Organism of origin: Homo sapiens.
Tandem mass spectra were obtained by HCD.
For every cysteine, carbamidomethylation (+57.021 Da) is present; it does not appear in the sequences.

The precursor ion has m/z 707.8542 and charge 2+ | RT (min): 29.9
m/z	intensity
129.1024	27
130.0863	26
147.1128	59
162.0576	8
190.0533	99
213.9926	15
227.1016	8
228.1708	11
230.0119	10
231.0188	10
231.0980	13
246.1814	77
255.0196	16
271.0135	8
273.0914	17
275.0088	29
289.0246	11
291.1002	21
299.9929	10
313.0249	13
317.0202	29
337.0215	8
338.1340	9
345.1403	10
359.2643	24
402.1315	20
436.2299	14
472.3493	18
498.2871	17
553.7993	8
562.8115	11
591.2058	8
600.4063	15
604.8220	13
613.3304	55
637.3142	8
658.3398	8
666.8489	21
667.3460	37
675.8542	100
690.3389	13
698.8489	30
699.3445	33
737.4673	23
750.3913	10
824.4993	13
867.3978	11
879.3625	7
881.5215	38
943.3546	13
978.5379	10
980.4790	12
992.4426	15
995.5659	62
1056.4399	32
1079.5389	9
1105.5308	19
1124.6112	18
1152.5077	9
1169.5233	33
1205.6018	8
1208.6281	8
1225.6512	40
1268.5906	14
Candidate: (+42.01)-M(+15.99)TENGSHQLIVK (99%)
Elemental formula: C59H99N17O21S
Calculated mass: 1413.6922 Da
Mass error: +1.2 ppm
Matched intensity: 77%
Cleavages seen: 11 of 11
Source protein: Rho guanine nucleotide exchange factor 6 (ARHGEF6, Q15052)
Precursor neutral mass: 1413.694 Da
Residues whose order the peaks leave open: none
Fragment ions: prec-CH4SO++ 675.8542, b1 190.0533, y2 246.1814, y9 995.5659, y1 147.1128, y11++ 613.3304, y11 1225.6512, y8 881.5215, b10 1169.5233, prec-NH3++ 699.3445, b9 1056.4399, prec-H2O++ 698.8489, y1-H2O 129.1024, y1-NH3 130.0863, y3 359.2643, y6 737.4673, b2 291.1002, b3-H2O 402.1315, b10-CH4SO 1105.5308, y4 472.3493, y10 1124.6112, y9++ 498.2871, b2-H2O 273.0914, y5 600.4063, b9-CH4SO 992.4426, b11 1268.5906, b8 943.3546, TE internal 231.0980, y7 824.4993, y11-NH3++ 604.8220, y10++ 562.8115, y2-H2O 228.1708, y9-NH3 978.5379, TEN internal 345.1403, b10-NH3 1152.5077, b2-CH4SO 227.1016, y10-H2O++ 553.7993, a1 162.0576, y11-NH3 1208.6281, b5 591.2058, b8-CH4SO 879.3625